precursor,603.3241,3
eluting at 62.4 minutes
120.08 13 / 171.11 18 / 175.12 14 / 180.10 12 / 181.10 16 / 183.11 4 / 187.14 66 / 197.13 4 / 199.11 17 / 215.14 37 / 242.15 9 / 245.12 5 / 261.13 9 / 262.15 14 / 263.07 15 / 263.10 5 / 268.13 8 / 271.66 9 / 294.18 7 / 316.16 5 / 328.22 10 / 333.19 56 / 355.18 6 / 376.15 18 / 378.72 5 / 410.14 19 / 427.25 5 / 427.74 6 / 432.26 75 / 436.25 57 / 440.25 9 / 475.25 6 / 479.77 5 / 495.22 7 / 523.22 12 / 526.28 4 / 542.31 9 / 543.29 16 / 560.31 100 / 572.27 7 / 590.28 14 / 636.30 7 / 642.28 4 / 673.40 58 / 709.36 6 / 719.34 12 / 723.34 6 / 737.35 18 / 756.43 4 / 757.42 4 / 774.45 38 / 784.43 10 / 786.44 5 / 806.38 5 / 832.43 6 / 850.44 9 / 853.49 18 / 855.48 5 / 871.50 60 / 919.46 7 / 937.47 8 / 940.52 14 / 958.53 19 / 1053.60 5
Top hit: TLLM(+15.99)DFLSPTLQVASR (confidence 0.99)
Modified residues: oxidation on M4
Chemical formula: C80H134N20O25S
Explained intensity: 92%
Protein match: Bcl-2-like protein 15 (BCL2L15, Q5TBC7)
Residues: 17-32
Species: Homo sapiens
Order not fixed by the main ion series: T1-L2
Explained peaks:
| m/z | ion |
|---|---|
| 120.08 | immonium F |
| 171.11 | int. VA |
| 175.12 | y1 |
| 181.10 | int. PT-H2O |
| 187.14 | a2 |
| 197.13 | b2-H2O |
| 199.11 | int. PT |
| 215.14 | b2 |
| 242.15 | int. LQ |
| 245.12 | y2-NH3 |
| 261.13 | int. LM(+15.99) |
| 262.15 | y2 |
| 263.07 | int. M(+15.99)D |
| 263.10 | int. DF |
| 271.66 | y5-H2O^2 |
| 316.16 | y3-NH3 |
| 328.22 | b3 |
| 333.19 | y3 |
| 376.15 | int. LM(+15.99)D |
| 378.72 | y7-H2O^2 |
| 410.14 | int. M(+15.99)DF |
| 427.25 | y8-H2O^2 |
| 427.74 | y8-NH3^2 |
| 432.26 | y4 |
| 436.25 | y8^2 |
| 440.25 | int. PTLQ |
| 475.25 | b4 |
| 479.77 | y9^2 |
| 523.22 | int. LM(+15.99)DF |
| 542.31 | y5-H2O |
| 543.29 | y5-NH3 |
| 560.31 | y5 |
| 572.27 | b5-H2O |
| 590.28 | b5 |
| 673.40 | y6 |
| 709.36 | a6 |
| 719.34 | b6-H2O |
| 737.35 | b6 |
| 756.43 | y7-H2O |
| 757.42 | y7-NH3 |
| 774.45 | y7 |
| 786.44 | b7-CH4SO |
| 832.43 | b7-H2O |
| 850.44 | b7 |
| 853.49 | y8-H2O |
| 871.50 | y8 |
| 919.46 | b8-H2O |
| 937.47 | b8 |
| 940.52 | y9-H2O |
| 958.53 | y9 |
| 1053.60 | y10-H2O |

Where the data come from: The sample originates from Homo sapiens. Which fragmentation method? HCD.